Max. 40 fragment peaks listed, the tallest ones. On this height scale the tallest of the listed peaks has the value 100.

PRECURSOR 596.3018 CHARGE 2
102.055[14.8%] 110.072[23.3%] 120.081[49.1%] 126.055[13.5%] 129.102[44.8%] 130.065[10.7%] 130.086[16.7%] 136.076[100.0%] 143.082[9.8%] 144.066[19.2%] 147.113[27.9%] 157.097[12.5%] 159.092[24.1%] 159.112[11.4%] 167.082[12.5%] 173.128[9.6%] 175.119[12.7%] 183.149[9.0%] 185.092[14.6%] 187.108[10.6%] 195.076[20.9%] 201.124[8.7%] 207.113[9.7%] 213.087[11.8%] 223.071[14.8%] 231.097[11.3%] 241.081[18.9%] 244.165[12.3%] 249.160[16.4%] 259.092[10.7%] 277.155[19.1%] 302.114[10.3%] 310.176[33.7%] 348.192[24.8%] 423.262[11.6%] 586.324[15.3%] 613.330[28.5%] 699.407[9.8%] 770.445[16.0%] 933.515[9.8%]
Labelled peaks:
147.11 → y1
310.18 → y2
423.26 → y3
586.32 → y4
699.41 → y5
770.45 → y6
933.52 → y7
259.09 → b2
129.10 → y1-H2O
130.09 → y1-NH3
241.08 → b2-H2O
144.07 → a1
231.10 → a2
348.19 → int YAI
102.06 → E immonium
136.08 → Y immonium
Top hit: [Acetyl]-ESYAIYIYK, 85%
Molecular formula: C58H82N10O17 | Error: +2.6 ppm | Share of listed intensity explained: 51% | Cleavages seen: 7 of 8 | Protein: Histone H2B (His2B, P02283) | Location: 33-41 | Taxon: Drosophila melanogaster | Observed mass: 1190.589 Da

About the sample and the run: The specimen is from Drosophila melanogaster. Digestion protease: trypsin. Instrument: Q Exactive; fragmentation: HCD.